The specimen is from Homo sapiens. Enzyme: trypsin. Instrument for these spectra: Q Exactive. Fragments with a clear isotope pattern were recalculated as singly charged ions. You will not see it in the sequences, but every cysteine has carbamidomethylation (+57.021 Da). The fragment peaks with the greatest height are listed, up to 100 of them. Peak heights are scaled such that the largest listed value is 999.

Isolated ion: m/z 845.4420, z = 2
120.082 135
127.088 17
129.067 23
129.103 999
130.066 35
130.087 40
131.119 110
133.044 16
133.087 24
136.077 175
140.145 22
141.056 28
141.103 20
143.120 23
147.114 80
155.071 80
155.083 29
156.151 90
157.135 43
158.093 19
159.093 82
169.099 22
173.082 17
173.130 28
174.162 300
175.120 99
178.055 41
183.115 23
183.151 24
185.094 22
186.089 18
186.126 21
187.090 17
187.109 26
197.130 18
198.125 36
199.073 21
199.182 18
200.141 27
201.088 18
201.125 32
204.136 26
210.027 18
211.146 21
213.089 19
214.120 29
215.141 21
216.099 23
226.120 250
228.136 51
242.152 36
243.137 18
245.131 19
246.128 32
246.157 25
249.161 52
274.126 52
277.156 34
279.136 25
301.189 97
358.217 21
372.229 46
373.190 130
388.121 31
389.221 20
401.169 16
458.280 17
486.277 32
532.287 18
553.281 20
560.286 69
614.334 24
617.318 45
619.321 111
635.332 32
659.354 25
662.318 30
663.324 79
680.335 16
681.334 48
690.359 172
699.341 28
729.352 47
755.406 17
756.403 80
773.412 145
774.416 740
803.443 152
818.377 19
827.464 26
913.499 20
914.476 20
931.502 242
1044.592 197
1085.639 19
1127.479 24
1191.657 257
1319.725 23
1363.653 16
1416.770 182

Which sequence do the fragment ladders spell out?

From precursor m/z 845.4420 and charge 2+, the neutral mass comes to 1688.869 Da.

y series, read from the C-terminus, starting from water plus a proton (19.018):
y1 175.120: +156.102 = R
y2 246.157: +71.037 = A
y? 532.287: +286.130 = a gap of unknown composition
y? 619.321: +87.034 = S
y? 690.359: +71.038 = A
y? 803.443: +113.084 = L/I
y? 931.502: +128.059 = Q
y? 1044.592: +113.090 = L/I
y? 1191.657: +147.065 = F
y? 1319.725: +128.068 = Q
y? 1416.770: +97.045 = P
From the final y ion to the full peptide (MH+): 273.11 = maybe C(+57.02) + L/I, or S + W; order not shown

These singly charged ions give only part of the sequence: <273.11>PQFLQLAS<286.130>AR. Leu and Ile weigh the same, so both are written L.

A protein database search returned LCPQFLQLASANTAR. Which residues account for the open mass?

273.11: LC[Carbamidomethyl], 273.115 by calculation
286.130: ANT, 286.128 by calculation
Whole peptide: calculated 1688.867 Da, measured 1688.869.

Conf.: 99%
Ions assigned:
y1	175.120
y2	246.157
y5	532.287
y6	619.321
y7	690.359
y8	803.443
y9	931.502
y10	1044.592
y11	1191.657
y12	1319.725
y13	1416.770
b2	274.126
y1-NH3	158.093
y9-H2O	913.499
y9-NH3	914.476
a2	246.128
internal PQF	373.190
internal QFL	389.221
internal PQFL	486.277
internal PQFLQ	614.334
Imm-F	120.082
Imm-C(cam)	133.044